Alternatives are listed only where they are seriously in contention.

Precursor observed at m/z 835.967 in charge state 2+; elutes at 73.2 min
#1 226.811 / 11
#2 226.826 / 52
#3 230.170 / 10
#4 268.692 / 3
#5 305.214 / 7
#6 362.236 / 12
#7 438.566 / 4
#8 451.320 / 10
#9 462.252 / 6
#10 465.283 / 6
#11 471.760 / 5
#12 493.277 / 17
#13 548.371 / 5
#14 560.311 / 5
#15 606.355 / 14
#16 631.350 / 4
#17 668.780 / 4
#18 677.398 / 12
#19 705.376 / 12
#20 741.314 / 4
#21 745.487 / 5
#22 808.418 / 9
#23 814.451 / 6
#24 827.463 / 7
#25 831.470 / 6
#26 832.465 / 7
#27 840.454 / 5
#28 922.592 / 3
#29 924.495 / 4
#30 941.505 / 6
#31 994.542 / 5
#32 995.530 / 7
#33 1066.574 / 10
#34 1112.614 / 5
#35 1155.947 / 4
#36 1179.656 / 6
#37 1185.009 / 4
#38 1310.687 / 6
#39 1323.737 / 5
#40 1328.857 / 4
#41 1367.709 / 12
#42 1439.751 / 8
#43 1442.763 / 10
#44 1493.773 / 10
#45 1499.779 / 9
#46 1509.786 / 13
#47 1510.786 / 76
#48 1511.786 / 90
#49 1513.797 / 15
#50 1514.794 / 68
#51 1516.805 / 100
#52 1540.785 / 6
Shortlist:
* [TMTpro]-GMLAYTVASQGLR: 90%
Modifications: a TMTpro tag on the N-terminus; Chemical formula: C67[13C]7H124N18[15N]2O21S; Calculated monoisotopic mass: 1669.9146 Da; Share of listed intensity explained: 15%; Backbone bonds with an ion: 8 of 12; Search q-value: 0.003
Fragment ions: 493.28 = b2, 606.36 = b3, 677.40 = b4, 362.24 = b1, 827.46 = precursor-NH3^2, 305.21 = whole tag, 465.28 = a2, 941.51 = b6, 831.47 = y8, 814.45 = y8-NH3, 840.45 = b5, 994.54 = y9, 560.31 = y5, 631.35 = y6

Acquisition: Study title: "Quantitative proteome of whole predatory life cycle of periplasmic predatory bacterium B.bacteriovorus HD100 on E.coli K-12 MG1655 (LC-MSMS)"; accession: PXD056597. In terms of species, the sample is from Bdellovibrio bacteriovorus HD100. Enzyme used for proteolysis: trypsin. Instrument for these spectra: Orbitrap Fusion Lumos.